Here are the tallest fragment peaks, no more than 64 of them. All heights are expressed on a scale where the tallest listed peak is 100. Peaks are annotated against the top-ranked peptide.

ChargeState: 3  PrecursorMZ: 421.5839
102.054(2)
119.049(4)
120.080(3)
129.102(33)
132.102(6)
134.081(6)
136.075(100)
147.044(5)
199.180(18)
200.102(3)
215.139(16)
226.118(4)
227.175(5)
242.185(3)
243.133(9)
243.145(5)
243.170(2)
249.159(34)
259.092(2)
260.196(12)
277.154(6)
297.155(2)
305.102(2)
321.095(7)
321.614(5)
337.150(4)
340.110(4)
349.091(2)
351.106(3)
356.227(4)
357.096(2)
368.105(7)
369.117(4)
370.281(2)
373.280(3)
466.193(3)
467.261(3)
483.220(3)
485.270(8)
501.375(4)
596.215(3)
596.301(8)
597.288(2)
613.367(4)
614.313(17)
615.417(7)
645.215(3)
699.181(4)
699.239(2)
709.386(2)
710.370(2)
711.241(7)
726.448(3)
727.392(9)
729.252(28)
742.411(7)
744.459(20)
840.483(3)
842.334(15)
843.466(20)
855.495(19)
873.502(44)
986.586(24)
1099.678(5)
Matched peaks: Imm-E at 102.054; y1 at 132.102; Imm-Y at 136.075; internal LL-CO at 199.180; internal LE-CO at 215.139; internal LL at 227.175; y2-H2O at 242.185; internal LE at 243.133; internal NK at 243.145; y2-NH3 at 243.170; a2 at 249.159; internal EE at 259.092; y2 at 260.196; b2 at 277.154; internal NKI at 356.227; internal KIK at 370.281; y3 at 373.280; internal ENKI at 485.270; y4 at 501.375; y5 at 615.417; y6-H2O at 726.448; y6 at 744.459; y7-H2O at 855.495; y7 at 873.502; y8 at 986.586; y9 at 1099.678
Proposed peptide: YLLEENKIKL - very high, 99%
Modified residues: none
Monoisotopic mass: 1261.7282 Da
Precursor mass error: +1.3 ppm
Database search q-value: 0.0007
From protein: Dedicator of cytokinesis protein 11 (DOCK11, Q5JSL3)
Measured neutral mass: 1261.730 Da
Order taken from the database: none

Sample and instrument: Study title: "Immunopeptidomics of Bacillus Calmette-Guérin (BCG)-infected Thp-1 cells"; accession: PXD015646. Sample conditions: organism: Homo sapiens infected with Mycobacterium bovis BCG; strain: THP-1; material: macrophage-like cells (PMA-differentiated); treatment: infection with BCG-GFP; extract: HLA class I-bound peptides (W6/32 immunoprecipitation); fraction: pooled even HPLC fractions. No protease step here; the peptides were measured undigested. Data acquired on Orbitrap Fusion Lumos.